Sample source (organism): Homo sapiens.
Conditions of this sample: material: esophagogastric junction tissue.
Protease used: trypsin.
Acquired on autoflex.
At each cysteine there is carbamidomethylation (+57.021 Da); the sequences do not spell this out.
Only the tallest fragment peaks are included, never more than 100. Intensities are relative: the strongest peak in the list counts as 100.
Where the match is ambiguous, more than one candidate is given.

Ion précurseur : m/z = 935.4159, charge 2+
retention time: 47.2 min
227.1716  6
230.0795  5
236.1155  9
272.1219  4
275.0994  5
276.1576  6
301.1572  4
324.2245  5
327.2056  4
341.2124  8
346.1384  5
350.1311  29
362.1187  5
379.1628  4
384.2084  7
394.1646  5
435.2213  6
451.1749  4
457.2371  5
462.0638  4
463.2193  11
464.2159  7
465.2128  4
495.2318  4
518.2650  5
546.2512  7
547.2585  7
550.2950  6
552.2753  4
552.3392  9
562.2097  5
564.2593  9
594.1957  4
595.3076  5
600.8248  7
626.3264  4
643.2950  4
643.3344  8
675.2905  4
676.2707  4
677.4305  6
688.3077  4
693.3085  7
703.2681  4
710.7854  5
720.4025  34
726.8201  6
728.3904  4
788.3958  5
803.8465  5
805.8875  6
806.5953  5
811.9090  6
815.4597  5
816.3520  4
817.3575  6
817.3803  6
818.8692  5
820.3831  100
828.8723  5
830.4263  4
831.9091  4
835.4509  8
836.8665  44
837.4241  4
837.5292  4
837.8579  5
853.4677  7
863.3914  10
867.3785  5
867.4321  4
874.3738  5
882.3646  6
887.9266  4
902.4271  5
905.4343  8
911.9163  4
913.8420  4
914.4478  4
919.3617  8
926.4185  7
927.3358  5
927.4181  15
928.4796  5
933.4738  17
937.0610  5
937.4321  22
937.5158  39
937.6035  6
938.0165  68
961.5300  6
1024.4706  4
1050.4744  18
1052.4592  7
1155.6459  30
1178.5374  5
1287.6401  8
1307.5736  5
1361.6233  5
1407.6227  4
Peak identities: y7 = 820.3831 | y8 = 933.4738 | y12 = 1407.6227 | b3 = 350.1311 | b4 = 463.2193 | b5 = 564.2593 | b6 = 693.3085 | b9 = 1050.4744 | b5-H2O = 546.2512 | b6-H2O = 675.2905 | b8-H2O = 919.3617 | a4 = 435.2213 | precursor-H2O++ = 926.4185
Possible sequences:
1. YADLTEDQ[Deamidated]LPSCESLK (60%)
Observed mass: 1868.817 Da